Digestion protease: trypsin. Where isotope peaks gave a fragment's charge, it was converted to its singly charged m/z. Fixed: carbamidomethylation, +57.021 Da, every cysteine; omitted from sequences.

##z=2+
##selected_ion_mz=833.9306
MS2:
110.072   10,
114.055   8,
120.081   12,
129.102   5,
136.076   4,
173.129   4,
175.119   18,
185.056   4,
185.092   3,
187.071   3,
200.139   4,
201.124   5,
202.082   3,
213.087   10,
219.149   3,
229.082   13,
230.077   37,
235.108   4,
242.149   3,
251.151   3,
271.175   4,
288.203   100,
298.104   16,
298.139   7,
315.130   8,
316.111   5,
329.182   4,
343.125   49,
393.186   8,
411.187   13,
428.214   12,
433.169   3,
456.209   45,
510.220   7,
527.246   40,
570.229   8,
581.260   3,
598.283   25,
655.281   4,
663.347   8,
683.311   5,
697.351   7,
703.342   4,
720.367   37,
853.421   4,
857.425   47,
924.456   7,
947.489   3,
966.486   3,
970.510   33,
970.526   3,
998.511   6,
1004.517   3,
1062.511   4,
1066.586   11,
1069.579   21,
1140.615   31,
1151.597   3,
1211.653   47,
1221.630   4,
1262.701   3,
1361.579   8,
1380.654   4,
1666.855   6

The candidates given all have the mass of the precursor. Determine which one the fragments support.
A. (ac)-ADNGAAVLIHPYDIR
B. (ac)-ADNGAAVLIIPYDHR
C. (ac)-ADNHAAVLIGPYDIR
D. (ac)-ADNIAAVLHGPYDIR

(ac)-ADNIAAVLHGPYDIR, option D.

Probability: 0.99
Ions assigned: y2 at 288.203 | b3 at 343.125 | y7 at 857.425 | y11 at 1211.653 | b4 at 456.209 | b5 at 527.246 | y6 at 720.367 | int(DN) at 230.077 | y8 at 970.510 | y10 at 1140.615 | b6 at 598.283 | y9 at 1069.579 | y1 at 175.119 | b2 at 229.082 | a4 at 428.214 | immonium H at 110.072 | b1 at 114.055 | y5 at 663.347 | a3 at 315.130 | b7 at 697.351 | b5-NH3 at 510.220 | prec at 1666.855 | immonium Y at 136.076 | y2-NH3 at 271.175 | y6-NH3 at 703.342 | int(LH) at 251.151 | int(DN-CO) at 202.082 | b10 at 1004.517 | b6-NH3 at 581.260 | int(GPYD) at 433.169 | int(AAV) at 242.149 | b9 at 947.489